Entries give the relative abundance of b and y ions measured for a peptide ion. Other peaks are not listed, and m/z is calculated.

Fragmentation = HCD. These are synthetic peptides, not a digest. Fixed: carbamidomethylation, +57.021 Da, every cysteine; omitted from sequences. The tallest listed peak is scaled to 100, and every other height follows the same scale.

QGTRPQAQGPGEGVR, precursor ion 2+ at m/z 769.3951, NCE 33
175.119 49 y1
331.209 73 y3
443.236 25 b4
671.347 30 y7
867.443 12 b8
870.443 14 y9
924.465 14 b9
1095.554 100 y11
1207.581 39 b12
1264.603 8 b13
1363.671 12 b14

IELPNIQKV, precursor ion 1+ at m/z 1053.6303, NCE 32
243.134 100 b2
246.181 10 y2
374.240 12 y3
487.324 12 y4
567.314 36 b5
601.367 5 y5
680.398 34 b6
698.420 98 y6
808.456 9 b7
811.504 30 y7
936.551 3 b8
940.546 2 y8

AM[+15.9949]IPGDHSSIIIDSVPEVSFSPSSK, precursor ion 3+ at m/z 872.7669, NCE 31
147.113 10 y1
219.080 32 b2
234.145 8 y2
321.177 3 y3
332.164 11 b3
418.230 32 y4
456.698 3 b9^2
505.262 20 y5
513.240 13 b10^2
532.767 27 y10^2
569.782 11 b11^2
626.324 4 b12^2
652.330 12 y6
727.353 2 b14^2
739.362 27 y7
825.356 3 b8
838.430 21 y8
852.956 3 y16^2
912.388 8 b9
967.473 9 y9
1025.472 28 b10
1064.526 100 y10
1138.556 30 b11
1148.562 8 b22^2
1163.594 4 y11
1250.626 4 y12
1251.640 6 b12
1365.653 5 y13
1366.667 4 b13
1453.699 3 b14
1552.768 4 b15

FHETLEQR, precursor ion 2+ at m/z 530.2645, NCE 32
175.119 5 y1
258.116 1 b4^2
285.135 67 b2
303.178 19 y2
414.177 15 b3
432.220 4 y3
456.730 61 y7^2
515.225 2 b4
545.304 7 y4
646.352 40 y5
775.394 100 y6
885.410 1 b7
912.453 4 y7

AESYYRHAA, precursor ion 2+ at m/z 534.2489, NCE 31
161.092 8 y2
201.087 40 b2
288.119 11 b3
298.151 8 y3
309.161 2 y5^2
390.693 6 y6^2
434.209 30 y7^2
454.252 6 y4
489.725 22 b8^2
498.730 18 y8^2
617.315 37 y5
770.347 13 b6
780.379 26 y6
867.411 100 y7
907.406 9 b7
978.443 3 b8
996.453 7 y8

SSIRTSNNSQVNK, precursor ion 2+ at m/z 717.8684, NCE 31
147.113 25 y1
261.156 100 y2
360.224 27 y3
444.257 19 b4
474.231 23 b9^2
632.336 23 b6
860.422 22 b8
947.454 28 b9
1075.513 61 b10
1174.581 53 b11
1288.624 28 b12

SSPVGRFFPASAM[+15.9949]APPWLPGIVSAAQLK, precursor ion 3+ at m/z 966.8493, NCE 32
147.113 6 y1
175.071 1 b2
260.197 7 y2
272.124 1 b3
388.255 4 y3
459.293 8 y4
488.256 1 b9^2
492.298 12 y10^2
523.775 2 b10^2
530.330 6 y5
548.840 2 y11^2
567.291 3 b11^2
584.315 3 b6
602.809 8 b12^2
617.362 14 y6
676.327 5 b13^2
690.406 4 y13^2
711.845 4 b14^2
716.430 13 y7
731.383 4 b7
738.932 100 y14^2
760.372 3 b15^2
808.898 2 b16^2
829.514 2 y8
878.452 23 b8
886.536 7 y9
901.938 2 b17^2
958.480 6 b18^2
975.505 2 b9
983.588 92 y10
1046.542 7 b10
1096.672 12 y11
1133.574 5 b11
1204.611 9 b12
1282.752 3 y12
1351.646 5 b13
1379.805 14 y13
1422.683 28 b14
1476.857 21 y14

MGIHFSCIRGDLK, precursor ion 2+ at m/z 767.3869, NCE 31
147.113 20 y1
189.069 9 b2
260.197 38 y2
439.212 28 b4
548.284 7 y9^2
586.281 23 b5
588.346 7 y5
616.814 100 y10^2
637.792 37 b11^2
673.356 14 y11^2
694.334 30 b12^2
701.867 17 y12^2
861.461 12 y7
948.493 59 y8
1095.562 75 y9
1232.620 17 y10
1274.577 24 b11
1387.661 11 b12

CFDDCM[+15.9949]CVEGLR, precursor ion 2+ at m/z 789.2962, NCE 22
175.119 33 y1
288.203 6 y2
308.106 49 b2
345.224 57 y3
423.133 32 b3
474.267 69 y4
538.160 25 b4
573.336 15 y5
578.233 5 y9^2
698.191 12 b5
709.281 11 y11^2
733.366 38 y6
845.226 6 b6
880.402 23 y7
1040.432 33 y8
1104.325 21 b8
1155.459 37 y9
1233.368 25 b9
1270.486 100 y10

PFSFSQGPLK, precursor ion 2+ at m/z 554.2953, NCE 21
147.113 20 y1
245.128 62 b2
332.160 14 b3
629.362 17 y6
776.430 11 y7
863.462 100 y8
1010.531 18 y9

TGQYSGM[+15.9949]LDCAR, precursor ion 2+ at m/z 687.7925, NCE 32
159.076 32 b2
175.119 14 y1
246.156 9 y2
287.135 84 b3
391.170 4 y6^2
406.187 45 y3
419.681 2 y7^2
450.198 13 b4
463.197 3 y8^2
521.214 38 y4
537.230 4 b5
544.729 7 y9^2
594.252 2 b6
608.758 1 y10^2
634.298 40 y5
637.269 1 y11^2
741.287 1 b7
781.333 12 y6
838.355 60 y7
925.387 100 y8
1088.450 65 y9
1200.466 2 b11
1216.509 2 y10

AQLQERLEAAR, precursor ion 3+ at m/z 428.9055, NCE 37
175.119 46 y1
200.103 34 b2
246.156 6 y2
280.164 1 y5^2
313.187 2 b3
317.193 29 y3
358.214 22 y6^2
363.698 1 b6^2
422.735 20 y7^2
446.236 19 y4
486.765 43 y8^2
520.280 1 b9^2
543.307 100 y9^2
559.320 21 y5
607.336 8 y10^2
715.421 1 y6
726.389 1 b6
839.473 1 b7
844.464 1 y7
968.516 1 b8
972.522 1 y8
1039.553 1 b9